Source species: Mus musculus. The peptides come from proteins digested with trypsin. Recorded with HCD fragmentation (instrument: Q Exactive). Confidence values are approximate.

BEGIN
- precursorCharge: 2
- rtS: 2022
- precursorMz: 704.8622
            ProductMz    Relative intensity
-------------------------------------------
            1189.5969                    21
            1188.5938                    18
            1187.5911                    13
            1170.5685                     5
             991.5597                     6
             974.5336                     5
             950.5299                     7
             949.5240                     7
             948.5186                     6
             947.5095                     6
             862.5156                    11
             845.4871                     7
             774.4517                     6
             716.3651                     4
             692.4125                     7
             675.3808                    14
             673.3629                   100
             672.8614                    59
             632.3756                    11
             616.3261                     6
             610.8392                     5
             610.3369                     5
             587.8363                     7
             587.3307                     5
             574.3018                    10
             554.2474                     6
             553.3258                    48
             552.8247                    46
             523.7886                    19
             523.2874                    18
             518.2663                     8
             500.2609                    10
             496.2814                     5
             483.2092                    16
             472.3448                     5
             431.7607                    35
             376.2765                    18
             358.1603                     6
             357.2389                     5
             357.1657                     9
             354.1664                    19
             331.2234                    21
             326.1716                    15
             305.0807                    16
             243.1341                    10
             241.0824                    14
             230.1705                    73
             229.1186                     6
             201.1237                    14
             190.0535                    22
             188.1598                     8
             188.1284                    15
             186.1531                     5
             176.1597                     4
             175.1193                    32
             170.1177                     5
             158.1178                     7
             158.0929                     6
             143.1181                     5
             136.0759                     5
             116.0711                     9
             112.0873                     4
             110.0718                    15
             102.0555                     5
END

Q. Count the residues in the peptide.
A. Residues: 9.

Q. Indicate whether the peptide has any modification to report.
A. Yes. On the peptide: acetylation on the N-terminus, oxidation on M1, carbamidomethylation on C7 and a TMT 6/10/11-plex tag on K8.

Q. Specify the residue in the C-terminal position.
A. R, arginine.

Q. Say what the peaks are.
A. 175.1193 (y1 +R) | 692.4125 (y3 +C[+57.0215]K[+229.1629]) | 862.5156 (y5 +AV) | 431.7607 (y5(2+)) | 991.5597 (y6 +E) | 496.2814 (y6(2+)) | 552.8247 (y7(2+) +L) | 610.3369 (y8(2+) +D) | 190.0535 (b1 +[+42.0106]-M[+15.9949]) | 305.0807 (b2 +D) | 158.0929 (y1-NH3) | 675.3808 (y3-NH3) | 774.4517 (y4-NH3) | 845.4871 (y5-NH3) | 974.5336 (y6-NH3) | 241.0824 (b2-CH4SO) | 354.1664 (b3-CH4SO) | 483.2092 (b4-CH4SO) | 554.2474 (b5-CH4SO) | 672.8614 (prec-CH4SO(2+)) | 358.1603 (internal-DLE) | 102.0555 (Imm-E) | 112.0873 (Imm-R-NH3) | 230.1705 (intact tag) | 553.3258 (y7(2+) M+1) | 610.8392 (y8(2+) M+1)

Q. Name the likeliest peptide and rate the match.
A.
* [+42.0106]-M[+15.9949]DLEAVC[+57.0215]K[+229.1629]R | 99%

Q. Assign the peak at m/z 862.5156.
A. The ion y5 accounts for m/z 862.5156: the last 5 residues (AVCKR), charge 1+.

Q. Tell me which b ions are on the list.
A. b1 and b2.

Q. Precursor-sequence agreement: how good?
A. Since the calculated m/z is 704.8599, the error works out to +3.2 ppm.